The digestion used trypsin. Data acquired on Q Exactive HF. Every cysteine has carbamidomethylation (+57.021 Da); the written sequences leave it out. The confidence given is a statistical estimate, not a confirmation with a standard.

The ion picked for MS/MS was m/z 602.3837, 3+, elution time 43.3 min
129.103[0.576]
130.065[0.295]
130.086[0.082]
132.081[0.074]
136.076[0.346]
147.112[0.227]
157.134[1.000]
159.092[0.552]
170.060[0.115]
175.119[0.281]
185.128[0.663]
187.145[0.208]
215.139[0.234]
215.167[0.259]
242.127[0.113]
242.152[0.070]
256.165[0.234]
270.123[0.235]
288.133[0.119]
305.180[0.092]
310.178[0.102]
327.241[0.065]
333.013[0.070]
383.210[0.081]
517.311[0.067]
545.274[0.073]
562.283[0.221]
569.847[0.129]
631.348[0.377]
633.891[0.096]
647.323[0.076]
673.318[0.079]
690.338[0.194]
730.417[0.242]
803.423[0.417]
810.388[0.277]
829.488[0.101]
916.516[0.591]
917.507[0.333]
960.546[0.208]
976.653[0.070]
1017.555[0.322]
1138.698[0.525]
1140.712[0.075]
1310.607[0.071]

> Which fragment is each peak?
175.119 y1 +R; 517.311 y4 +KVD; 631.348 y5 +N; 730.417 y6 +V; 829.488 y7 +V; 1138.698 y10 +PIV; 569.847 y10++; 633.891 y11++ +K; 185.128 b2 +AL; 256.165 b3 +A; 976.653 b10; 157.134 a2; 242.152 internal ALG

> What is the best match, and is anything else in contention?
ALALGLKPIVVVNKVDR - almost certain, 99%